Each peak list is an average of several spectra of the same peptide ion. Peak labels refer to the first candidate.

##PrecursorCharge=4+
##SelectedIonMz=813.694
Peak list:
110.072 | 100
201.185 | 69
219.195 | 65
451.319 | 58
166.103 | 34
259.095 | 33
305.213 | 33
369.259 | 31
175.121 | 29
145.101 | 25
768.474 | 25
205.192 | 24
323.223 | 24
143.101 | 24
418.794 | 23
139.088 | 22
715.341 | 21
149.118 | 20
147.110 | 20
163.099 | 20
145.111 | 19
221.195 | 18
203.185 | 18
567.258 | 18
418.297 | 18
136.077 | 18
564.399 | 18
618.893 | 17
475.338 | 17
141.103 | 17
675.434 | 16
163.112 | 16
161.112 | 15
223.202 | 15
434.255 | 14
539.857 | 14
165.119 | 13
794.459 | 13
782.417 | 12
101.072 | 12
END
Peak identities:
- 110.072: immonium H
- 305.213: intact tag
- 369.259: b1++
- 418.794: b2++
- 451.319: y1
- 475.338: b3++
- 539.857: b4++
- 564.399: y2
- 618.893: b6++
- 675.434: b7++
- 768.474: b9++
- 782.417: b17+++
- 794.459: y4
ID: (itraq8)-K(itraq8)VLESAIAN(deam)AEHNDGADIDDLK(itraq8) (prob. 0.80); alternatively (itraq8)-K(itraq8)VLESAIANAEHN(deam)DGADIDDLK(itraq8) (prob. 0.15)
These differ only in where the modification sits.
From protein: Large ribosomal subunit protein uL22 (rplV, P61175)
Position in protein: 49-70
Organism: Escherichia coli

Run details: Taxon: Escherichia coli. Fragmentation technique: HCD.